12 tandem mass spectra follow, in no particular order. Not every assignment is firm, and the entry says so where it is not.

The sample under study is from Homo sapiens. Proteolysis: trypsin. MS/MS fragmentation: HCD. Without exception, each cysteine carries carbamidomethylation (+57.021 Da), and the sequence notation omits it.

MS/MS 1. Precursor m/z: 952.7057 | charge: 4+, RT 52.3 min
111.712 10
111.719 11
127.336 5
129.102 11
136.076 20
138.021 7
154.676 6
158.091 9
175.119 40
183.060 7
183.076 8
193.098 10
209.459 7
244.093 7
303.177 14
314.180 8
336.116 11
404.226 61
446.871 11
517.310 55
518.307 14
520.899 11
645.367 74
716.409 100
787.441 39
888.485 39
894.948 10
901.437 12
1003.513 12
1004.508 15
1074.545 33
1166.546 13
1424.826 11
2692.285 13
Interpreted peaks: 175.119 -> y1 +R, 303.177 -> y2 +Q, 404.226 -> y3 +T, 517.310 -> y4 +I, 645.367 -> y5 +Q, 716.409 -> y6 +A, 787.441 -> y7 +A, 888.485 -> y8 +T, 1003.513 -> y9 +D, 1074.545 -> y10 +A, 336.116 -> b3 +GYD, 158.091 -> y1-NH3, 314.180 -> y5-H2O²⁺, 193.098 -> a2, 244.093 -> DQ internal, 136.076 -> Y immonium, 1004.508 -> y9 13C
Sequences that fit:
  GYDQSAYDGKDYIALNEDLRSWTAADTAAQITQR isolated at M+1, high

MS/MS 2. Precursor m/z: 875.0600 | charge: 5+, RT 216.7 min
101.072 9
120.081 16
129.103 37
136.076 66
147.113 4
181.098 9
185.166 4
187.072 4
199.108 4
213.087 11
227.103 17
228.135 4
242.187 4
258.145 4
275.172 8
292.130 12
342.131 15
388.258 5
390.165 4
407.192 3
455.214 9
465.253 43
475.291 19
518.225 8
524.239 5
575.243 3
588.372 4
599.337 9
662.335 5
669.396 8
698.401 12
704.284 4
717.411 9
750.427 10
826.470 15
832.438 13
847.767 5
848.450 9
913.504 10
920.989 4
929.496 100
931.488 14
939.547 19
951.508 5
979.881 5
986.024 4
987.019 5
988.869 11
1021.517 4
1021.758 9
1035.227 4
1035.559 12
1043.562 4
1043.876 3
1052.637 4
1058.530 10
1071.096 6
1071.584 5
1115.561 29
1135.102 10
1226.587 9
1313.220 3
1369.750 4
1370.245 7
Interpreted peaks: 147.113 -> y1 +K, 275.172 -> y2 +Q, 388.258 -> y3 +I, 475.291 -> y4 +S, 588.372 -> y5 +I, 717.411 -> y6 +E, 832.438 -> y7 +D, 929.496 -> y8 +P, 465.253 -> y8²⁺, 1058.530 -> y9 +E, 1115.561 -> y10 +G, 242.187 -> b2 +KL, 599.337 -> b5 +EEV, 698.401 -> b6 +V, 826.470 -> b7 +Q, 939.547 -> b8 +I, 1052.637 -> b9 +L, 750.427 -> b13²⁺, 986.024 -> b17²⁺, 1035.559 -> b18²⁺ +V, 1071.096 -> b19²⁺ +A, 1135.102 -> b20²⁺ +Q, 1313.220 -> b23²⁺ +KID, 1369.750 -> b24²⁺ +L, 913.504 -> b24³⁺, 988.869 -> b26³⁺ +PE, 129.103 -> y1-H2O, 258.145 -> y2-NH3, 1226.587 -> y11-NH3, 920.989 -> b16-NH3²⁺, 187.072 -> GE internal, 199.108 -> PE-CO internal, 213.087 -> PD internal, 227.103 -> PE internal, 228.135 -> VQ internal, 292.130 -> YQ internal, 342.131 -> EPD internal, 390.165 -> PEY internal, 455.214 -> DLPE internal, 518.225 -> PEYQ internal, 575.243 -> PEYQG internal, 704.284 -> PEYQGE internal, 101.072 -> Q immonium, 120.081 -> F immonium, 136.076 -> Y immonium, 1370.245 -> b24²⁺ 13C
Sequences that fit:
  KLEEVVQILGDKFPCTLVAQKIDLPEYQGEPDEISIQK isolated at M+1, low
  KLEEVVQILGDKFPCTLVAQKIDLPEYQ[Deamidated]GEPDEISIQK, very low
  KLEEVVQILGDKFPCTLVAQ[Deamidated]KIDLPEYQGEPDEISIQK, very low

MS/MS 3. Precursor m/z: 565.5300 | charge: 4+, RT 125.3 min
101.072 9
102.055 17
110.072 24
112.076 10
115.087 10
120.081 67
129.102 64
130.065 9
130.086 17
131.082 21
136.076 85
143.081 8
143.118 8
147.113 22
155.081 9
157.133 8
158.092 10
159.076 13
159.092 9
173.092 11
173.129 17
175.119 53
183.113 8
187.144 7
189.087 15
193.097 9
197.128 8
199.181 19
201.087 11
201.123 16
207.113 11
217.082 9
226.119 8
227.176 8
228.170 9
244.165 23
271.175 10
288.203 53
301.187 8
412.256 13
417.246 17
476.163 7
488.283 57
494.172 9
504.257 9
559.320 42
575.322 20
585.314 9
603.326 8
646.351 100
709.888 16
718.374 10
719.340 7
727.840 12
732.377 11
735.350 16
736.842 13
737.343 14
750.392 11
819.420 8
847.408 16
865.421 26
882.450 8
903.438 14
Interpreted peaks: 175.119 -> y1 +R, 288.203 -> y2 +L, 417.246 -> y3 +E, 488.283 -> y4 +A, 559.320 -> y5 +A, 646.351 -> y6 +S, 201.087 -> b2 +EA, 504.257 -> b4 +FR, 603.326 -> b5 +V, 750.392 -> b6 +F, 865.421 -> b7 +D, 158.092 -> y1-NH3, 271.175 -> y2-NH3, 585.314 -> b5-H2O, 732.377 -> b6-H2O, 847.408 -> b7-H2O, 102.055 -> a1, 173.092 -> a2, 115.087 -> AA-CO internal, 131.082 -> SA-CO internal, 143.081 -> AA internal, 159.076 -> SA internal, 173.129 -> IS-CO internal, 183.113 -> IS-H2O internal, 201.123 -> IS internal, 120.081 -> F immonium, 136.076 -> Y immonium
Sequences that fit:
  EAFRVFDKDGN[Deamidated]GYISAAELR, very high

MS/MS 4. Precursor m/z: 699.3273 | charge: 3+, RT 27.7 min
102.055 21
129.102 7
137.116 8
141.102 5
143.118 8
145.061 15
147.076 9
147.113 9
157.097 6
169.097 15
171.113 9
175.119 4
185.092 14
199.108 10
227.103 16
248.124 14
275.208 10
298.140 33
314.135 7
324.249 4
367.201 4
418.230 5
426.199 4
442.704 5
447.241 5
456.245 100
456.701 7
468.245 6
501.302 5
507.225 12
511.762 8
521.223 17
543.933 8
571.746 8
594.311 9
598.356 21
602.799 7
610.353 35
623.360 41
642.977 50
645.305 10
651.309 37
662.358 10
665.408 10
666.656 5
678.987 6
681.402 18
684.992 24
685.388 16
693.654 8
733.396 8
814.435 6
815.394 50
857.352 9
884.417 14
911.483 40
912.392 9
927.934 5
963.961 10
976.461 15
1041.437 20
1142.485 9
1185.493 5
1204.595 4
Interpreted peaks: 147.113 -> y1 +K, 275.208 -> y2 +K, 501.302 -> y4 +PE, 598.356 -> y5 +P, 685.388 -> y6 +S, 814.435 -> y7 +E, 911.483 -> y8 +P, 456.245 -> y8²⁺, 884.417 -> y15²⁺, 927.934 -> y16²⁺ +S, 976.461 -> y17²⁺ +P, 651.309 -> y17³⁺, 145.061 -> b1 +[Carbamyl]-T, 426.199 -> b4 +PSP, 1185.493 -> b10, 129.102 -> y1-H2O, 447.241 -> y8-H2O²⁺, 511.762 -> y9-H2O²⁺, 693.654 -> parent-NH3³⁺, 314.135 -> PES internal, 102.055 -> E immonium
Sequences that fit:
  [Carbamyl]-TPSPKEEDEEPESPPEKK, very high

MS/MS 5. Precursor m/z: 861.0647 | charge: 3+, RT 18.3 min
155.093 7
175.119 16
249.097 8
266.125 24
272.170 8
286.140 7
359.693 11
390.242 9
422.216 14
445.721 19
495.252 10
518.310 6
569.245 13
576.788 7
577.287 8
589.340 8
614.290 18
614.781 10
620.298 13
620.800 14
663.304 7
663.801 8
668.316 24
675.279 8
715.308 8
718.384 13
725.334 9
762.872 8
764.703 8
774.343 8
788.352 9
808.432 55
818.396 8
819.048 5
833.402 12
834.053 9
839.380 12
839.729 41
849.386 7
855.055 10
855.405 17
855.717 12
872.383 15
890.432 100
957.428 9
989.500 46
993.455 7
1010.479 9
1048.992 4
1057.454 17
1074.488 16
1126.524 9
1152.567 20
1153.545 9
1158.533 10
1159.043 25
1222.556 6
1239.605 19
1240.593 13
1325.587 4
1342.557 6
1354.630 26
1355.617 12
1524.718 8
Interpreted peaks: 175.119 -> y1 +R, 390.242 -> y3 +SK, 518.310 -> y4 +Q, 589.340 -> y5 +A, 718.384 -> y6 +E, 359.693 -> y6²⁺, 833.402 -> y7 +D, 890.432 -> y8 +G, 445.721 -> y8²⁺, 989.500 -> y9 +V, 495.252 -> y9²⁺, 1152.567 -> y10 +Y, 576.788 -> y10²⁺, 266.125 -> b2 +HQ, 422.216 -> b4 +GV, 1153.545 -> b11, 577.287 -> b11²⁺, 249.097 -> b2-NH3, 855.055 -> parent-NH3³⁺
Sequences that fit:
  HQGVMVGMGQKDCYVGDEAQSKR isolated at M+1, high

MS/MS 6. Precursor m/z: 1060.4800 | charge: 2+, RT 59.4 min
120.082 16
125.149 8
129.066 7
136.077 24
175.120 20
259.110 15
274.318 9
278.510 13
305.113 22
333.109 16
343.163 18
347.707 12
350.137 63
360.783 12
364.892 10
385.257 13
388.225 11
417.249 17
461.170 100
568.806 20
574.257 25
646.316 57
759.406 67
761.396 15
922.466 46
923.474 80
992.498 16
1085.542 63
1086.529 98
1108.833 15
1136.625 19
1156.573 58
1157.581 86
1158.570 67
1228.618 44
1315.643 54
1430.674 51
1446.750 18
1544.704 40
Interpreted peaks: 175.120 -> y1 +R, 417.249 -> y3 +LE, 646.316 -> y5 +ND, 759.406 -> y6 +L, 922.466 -> y7 +Y, 1085.542 -> y8 +Y, 1156.573 -> y9 +A, 343.163 -> LND internal, 136.077 -> Y immonium
Sequences that fit:
  [Carbamyl]-EYQLNDSAAYYLNDLER, high

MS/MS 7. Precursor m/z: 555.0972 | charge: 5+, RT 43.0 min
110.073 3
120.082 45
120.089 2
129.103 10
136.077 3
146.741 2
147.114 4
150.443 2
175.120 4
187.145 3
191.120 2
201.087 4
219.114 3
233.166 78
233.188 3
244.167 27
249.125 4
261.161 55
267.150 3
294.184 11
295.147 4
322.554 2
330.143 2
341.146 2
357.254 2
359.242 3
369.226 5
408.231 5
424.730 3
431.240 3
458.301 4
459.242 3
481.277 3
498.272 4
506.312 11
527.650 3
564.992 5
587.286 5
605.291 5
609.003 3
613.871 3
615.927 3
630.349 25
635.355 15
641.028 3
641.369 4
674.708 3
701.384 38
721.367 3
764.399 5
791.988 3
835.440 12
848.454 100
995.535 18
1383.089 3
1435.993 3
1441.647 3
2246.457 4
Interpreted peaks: 147.114 -> y1 +K, 244.167 -> y2 +P, 357.254 -> y3 +I, 458.301 -> y4 +T, 630.349 -> y6 +GD, 701.384 -> y7 +A, 848.454 -> y8 +F, 424.730 -> y8²⁺, 995.535 -> y9 +F, 498.272 -> y9²⁺, 129.103 -> y1-H2O, 191.120 -> FA-CO internal, 219.114 -> FA internal, 233.166 -> IF-CO internal, 261.161 -> IF internal, 267.150 -> FF-CO internal, 295.147 -> FF internal, 408.231 -> IFF internal, 110.073 -> H immonium, 120.082 -> F immonium, 136.077 -> Y immonium
Sequences that fit:
  [Acetyl]-CVYKPMQPGPHVVKIFFAGDTIPK, high

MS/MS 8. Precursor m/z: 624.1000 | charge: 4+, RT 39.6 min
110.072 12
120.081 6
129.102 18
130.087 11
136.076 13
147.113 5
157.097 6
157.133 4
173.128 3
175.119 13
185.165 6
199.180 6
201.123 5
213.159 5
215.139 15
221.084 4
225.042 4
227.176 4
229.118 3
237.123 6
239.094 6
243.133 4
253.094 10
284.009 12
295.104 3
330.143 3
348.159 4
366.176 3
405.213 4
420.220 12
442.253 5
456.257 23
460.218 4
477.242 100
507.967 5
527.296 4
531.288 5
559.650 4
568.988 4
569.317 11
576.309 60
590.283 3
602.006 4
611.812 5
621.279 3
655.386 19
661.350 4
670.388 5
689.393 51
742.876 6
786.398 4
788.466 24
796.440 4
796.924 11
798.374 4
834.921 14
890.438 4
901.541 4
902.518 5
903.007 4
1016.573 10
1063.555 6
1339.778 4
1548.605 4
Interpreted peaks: 175.119 -> y1 +R, 420.220 -> y4 +GST, 477.242 -> y5 +G, 576.309 -> y6 +V, 689.393 -> y7 +L, 788.466 -> y8 +V, 901.541 -> y9 +I, 1016.573 -> y10 +D, 456.257 -> b4, 527.296 -> b5 +A, 655.386 -> b6 +K, 442.253 -> b8²⁺ +LD, 796.924 -> b14²⁺, 569.317 -> b15³⁺ +I, 903.007 -> b16²⁺ +V, 460.218 -> y5-NH3, 157.133 -> a2, 129.102 -> VG-CO internal, 157.097 -> VG internal, 185.165 -> IV-CO internal, 201.123 -> LD-CO internal, 213.159 -> IV internal, 215.139 -> Q[Deamidated]I-CO internal, 229.118 -> LD internal, 243.133 -> Q[Deamidated]I internal, 253.094 -> HD internal, 366.176 -> IHD internal, 110.072 -> H immonium
Sequences that fit:
  ALRDAKLDKSQ[Deamidated]IHDIVLVGGSTR, moderate
  ALRDAKLDKSQIHDIVLVGGSTR isolated at M+1, very low
Either deamidation, or the instrument picked a heavier isotope.

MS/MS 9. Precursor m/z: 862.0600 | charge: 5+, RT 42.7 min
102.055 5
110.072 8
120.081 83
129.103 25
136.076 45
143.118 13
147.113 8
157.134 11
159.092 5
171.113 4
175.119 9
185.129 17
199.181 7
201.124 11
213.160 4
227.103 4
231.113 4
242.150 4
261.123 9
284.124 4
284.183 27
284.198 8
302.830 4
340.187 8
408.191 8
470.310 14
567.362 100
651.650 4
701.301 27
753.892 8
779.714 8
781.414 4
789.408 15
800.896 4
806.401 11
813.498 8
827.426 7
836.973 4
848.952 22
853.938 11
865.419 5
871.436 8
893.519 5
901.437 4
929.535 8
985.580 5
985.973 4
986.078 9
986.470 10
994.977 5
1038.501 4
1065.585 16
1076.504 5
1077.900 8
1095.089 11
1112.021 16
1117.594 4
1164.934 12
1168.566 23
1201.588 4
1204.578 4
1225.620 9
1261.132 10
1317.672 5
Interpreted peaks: 175.119 -> y1 +R, 470.310 -> y4 +PVV, 567.362 -> y5 +P, 284.183 -> y5²⁺, 813.498 -> y7 +FV, 836.973 -> y14²⁺, 893.519 -> y15²⁺ +L, 985.580 -> y17²⁺ +LA, 1065.585 -> y28³⁺, 701.301 -> b5, 800.896 -> b13²⁺, 865.419 -> b14²⁺ +E, 994.977 -> b17²⁺ +ATS, 1076.504 -> b18²⁺ +Y, 1112.021 -> b19²⁺ +A, 1168.566 -> b20²⁺ +L, 1164.934 -> b30³⁺, 985.973 -> b17-H2O²⁺, 986.470 -> b17-NH3²⁺, 157.134 -> AL-CO internal, 185.129 -> AL internal, 242.150 -> QL internal, 102.055 -> E immonium, 120.081 -> F immonium, 136.076 -> Y immonium, 159.092 -> W immonium, 986.078 -> y17²⁺ 13C
Sequences that fit:
  NRWEDPGKQLYNVEATSYALLALLQLKDFDFVPPVVR isolated at M+1, high

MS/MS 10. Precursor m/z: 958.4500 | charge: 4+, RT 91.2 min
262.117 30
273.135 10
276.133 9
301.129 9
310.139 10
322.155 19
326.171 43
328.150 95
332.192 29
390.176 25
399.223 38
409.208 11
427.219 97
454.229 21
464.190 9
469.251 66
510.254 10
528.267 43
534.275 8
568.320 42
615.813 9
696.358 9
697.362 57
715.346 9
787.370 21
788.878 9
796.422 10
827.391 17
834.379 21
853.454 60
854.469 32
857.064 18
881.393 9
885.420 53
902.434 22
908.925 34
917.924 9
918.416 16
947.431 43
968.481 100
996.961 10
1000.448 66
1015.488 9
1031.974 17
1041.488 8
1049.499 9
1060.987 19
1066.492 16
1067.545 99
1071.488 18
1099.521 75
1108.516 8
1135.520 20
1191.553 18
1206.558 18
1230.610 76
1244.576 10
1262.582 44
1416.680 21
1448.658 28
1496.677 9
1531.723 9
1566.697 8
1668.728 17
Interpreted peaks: 332.192 -> y3 +NAK, 469.251 -> y4 +H, 568.320 -> y5 +V, 697.362 -> y6 +E, 796.422 -> y7 +V, 853.454 -> y8 +G, 968.481 -> y9 +D, 1067.545 -> y10 +V, 534.275 -> y10²⁺, 1230.610 -> y11 +Y, 615.813 -> y11²⁺, 1416.680 -> y12 +W, 326.171 -> PEV internal, 390.176 -> QFN internal, 427.219 -> PEVT internal, 454.229 -> PEVQ internal, 464.190 -> NWY internal
Sequences that fit:
  [Acetyl]-TPEVTCVVVDVSQEDPEVQFNWYVDGVEVHNAK, high

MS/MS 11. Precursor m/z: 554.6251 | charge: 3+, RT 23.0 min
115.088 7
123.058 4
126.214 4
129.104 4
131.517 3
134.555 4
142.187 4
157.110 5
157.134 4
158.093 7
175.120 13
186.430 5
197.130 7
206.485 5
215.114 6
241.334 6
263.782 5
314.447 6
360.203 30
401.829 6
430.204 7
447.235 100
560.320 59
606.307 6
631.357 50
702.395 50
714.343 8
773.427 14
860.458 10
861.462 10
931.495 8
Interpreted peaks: 175.120 -> y1 +R, 360.203 -> y4 +GAG, 447.235 -> y5 +S, 560.320 -> y6 +I, 631.357 -> y7 +A, 702.395 -> y8 +A, 773.427 -> y9 +A, 860.458 -> y10 +S, 931.495 -> y11 +A, 157.110 -> b2²⁺ +RR, 158.093 -> y1-NH3, 215.114 -> y2-NH3, 430.204 -> y5-NH3, 714.343 -> b6-NH3, 861.462 -> y10 13C
Sequences that fit:
  RREM[Oxidation]AAASAAAISGAGR, very high

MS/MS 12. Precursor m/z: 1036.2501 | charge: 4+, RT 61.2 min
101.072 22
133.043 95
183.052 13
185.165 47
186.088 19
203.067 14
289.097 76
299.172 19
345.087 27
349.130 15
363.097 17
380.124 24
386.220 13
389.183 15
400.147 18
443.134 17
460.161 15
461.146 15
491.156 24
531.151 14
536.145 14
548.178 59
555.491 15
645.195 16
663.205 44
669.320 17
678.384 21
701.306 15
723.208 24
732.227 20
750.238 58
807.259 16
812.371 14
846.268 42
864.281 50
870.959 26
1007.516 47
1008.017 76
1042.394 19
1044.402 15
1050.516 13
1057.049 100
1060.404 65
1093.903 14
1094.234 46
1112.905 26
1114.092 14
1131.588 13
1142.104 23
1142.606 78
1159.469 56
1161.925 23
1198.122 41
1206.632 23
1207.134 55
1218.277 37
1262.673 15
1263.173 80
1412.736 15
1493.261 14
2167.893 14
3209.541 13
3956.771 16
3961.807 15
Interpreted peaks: 870.959 -> y15²⁺, 1007.516 -> y17²⁺ +SW, 1057.049 -> y18²⁺ +V, 1142.104 -> y20²⁺ +GI, 1262.673 -> y22²⁺ +LQ, 1131.588 -> y31³⁺, 203.067 -> b2 +DS, 363.097 -> b3 +C, 491.156 -> b4 +Q, 548.178 -> b5 +G, 663.205 -> b6 +D, 750.238 -> b7 +S, 807.259 -> b8 +G, 864.281 -> b9 +G, 1060.404 -> b11 +PV, 1159.469 -> b12 +V, 345.087 -> b3-H2O, 531.151 -> b5-NH3, 645.195 -> b6-H2O, 732.227 -> b7-H2O, 846.268 -> b9-H2O, 1042.394 -> b11-H2O, 289.097 -> GCA internal, 299.172 -> GQL internal, 460.161 -> CNGQ internal, 461.146 -> CQGD internal, 101.072 -> Q immonium, 133.043 -> C(cam) immonium, 1008.017 -> y17²⁺ 13C
Sequences that fit:
  DSCQGDSGGPVVCNGQLQGIVSWGYGCAQKRRPGVYTK, high